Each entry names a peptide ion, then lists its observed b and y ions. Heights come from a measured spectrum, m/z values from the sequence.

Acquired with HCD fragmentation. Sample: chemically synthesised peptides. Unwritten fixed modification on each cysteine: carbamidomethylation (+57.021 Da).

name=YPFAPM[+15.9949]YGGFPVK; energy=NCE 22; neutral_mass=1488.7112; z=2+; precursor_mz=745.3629
147.113  13% = y1 | 261.123  14% = b2 |
343.234  10% = y3 | 408.192  10% = b3 |
479.229  55% = b4 | 506.252  19% = y9++ |
541.771  9% = y10++ | 604.345  8% = y6 |
615.305  16% = y11++ | 663.831  59% = y12++ |
1011.497  100% = y9 | 1082.534  30% = y10 |
1147.492  13% = b10 | 1229.602  27% = y11
END

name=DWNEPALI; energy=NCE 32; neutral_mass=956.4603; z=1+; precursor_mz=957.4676
132.102  1% = y1 | 245.186  42% = y2 |
302.114  57% = b2 | 316.223  7% = y3 |
413.276  100% = y4 | 416.156  36% = b3 |
542.318  3% = y5 | 545.199  26% = b4 |
642.252  2% = b5 | 713.289  6% = b6 |
826.373  7% = b7
END

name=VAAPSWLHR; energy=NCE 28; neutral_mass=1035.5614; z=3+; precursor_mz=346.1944
171.113  17% = b2 | 175.119  12% = y1 |
242.150  2% = b3 | 306.174  2% = y4++ |
312.178  15% = y2 | 349.690  7% = y5++ |
398.217  100% = y6++ | 425.262  21% = y3 |
433.735  12% = y7++ | 469.254  2% = y8++ |
611.341  29% = y4 | 698.373  55% = y5 |
795.426  25% = y6
END

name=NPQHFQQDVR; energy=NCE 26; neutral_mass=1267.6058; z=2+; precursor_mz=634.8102
175.119  8% = y1 | 212.103  4% = b2 |
274.187  100% = y2 | 340.162  17% = b3 |
389.214  4% = y3 | 465.233  11% = y7++ |
477.220  12% = b4 | 517.273  5% = y4 |
529.262  23% = y8++ | 577.789  60% = y9++ |
624.289  7% = b5 | 645.331  15% = y5 |
752.347  4% = b6 | 792.400  33% = y6 |
880.406  2% = b7 | 929.459  55% = y7 |
995.433  50% = b8 | 1057.517  8% = y8 |
1094.501  3% = b9
END

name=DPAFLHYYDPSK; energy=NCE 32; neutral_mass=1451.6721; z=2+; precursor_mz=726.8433
147.113  17% = y1 | 213.087  15% = b2 |
234.145  21% = y2 | 284.124  37% = b3 |
331.198  100% = y3 | 431.193  16% = b4 |
446.225  7% = y4 | 455.209  6% = y7++ |
504.235  2% = b8++ | 511.751  2% = y8++ |
544.277  11% = b5 | 561.748  2% = b9++ |
585.285  4% = y9++ | 609.288  10% = y5 |
620.803  4% = y10++ | 669.330  22% = y11++ |
681.336  10% = b6 | 772.351  18% = y6 |
844.399  7% = b7 | 909.410  25% = y7 |
1007.462  22% = b8 | 1022.494  14% = y8 |
1122.489  17% = b9 | 1169.563  10% = y9 |
1240.600  4% = y10
END

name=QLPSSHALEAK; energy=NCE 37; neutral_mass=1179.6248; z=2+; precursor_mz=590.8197
147.113  27% = y1 | 218.150  39% = y2 |
242.150  18% = b2 | 334.690  4% = y6++ |
339.203  2% = b3 | 347.193  6% = y3 |
378.206  5% = y7++ | 421.722  8% = y8++ |
460.277  14% = y4 | 470.248  43% = y9++ |
526.790  2% = y10++ | 531.314  26% = y5 |
668.373  18% = y6 | 755.405  19% = y7 |
842.437  31% = y8 | 939.489  100% = y9 |
1034.526  1% = b10
END

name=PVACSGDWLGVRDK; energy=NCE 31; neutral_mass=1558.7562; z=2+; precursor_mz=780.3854
147.113  10% = y1 | 197.128  72% = b2 |
262.140  3% = y2 | 268.166  53% = b3 |
418.241  16% = y3 | 428.196  16% = b4 |
515.228  6% = b5 | 517.309  5% = y4 |
566.791  3% = y10++ | 574.331  44% = y5 |
646.806  16% = y11++ | 649.819  4% = b12++ |
682.325  81% = y12++ | 687.277  27% = b7 |
687.415  22% = y6 | 707.333  16% = b13++ |
731.859  28% = y13++ | 873.494  61% = y7 |
986.440  9% = b9 | 988.521  11% = y8 |
1043.462  3% = b10 | 1045.542  35% = y9 |
1132.575  52% = y10 | 1142.530  2% = b11 |
1292.605  50% = y11 | 1363.642  100% = y12 |
1413.658  3% = b13 | 1462.711  11% = y13
END

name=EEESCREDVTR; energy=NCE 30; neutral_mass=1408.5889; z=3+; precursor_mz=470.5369
175.119  9% = y1 | 259.092  44% = b2 |
276.167  10% = y2 | 310.156  17% = y5++ |
375.235  18% = y3 | 388.135  13% = b3 |
388.206  18% = y6++ | 468.222  38% = y7++ |
490.262  33% = y4 | 511.738  100% = y8++ |
576.259  100% = y9++ | 619.305  34% = y5 |
635.198  9% = b5 | 640.780  18% = y10++ |
775.406  13% = y6 | 920.341  10% = b7 |
935.436  19% = y7 | 1022.468  38% = y8 |
1035.368  9% = b8 | 1151.511  21% = y9 |
1235.484  8% = b10
END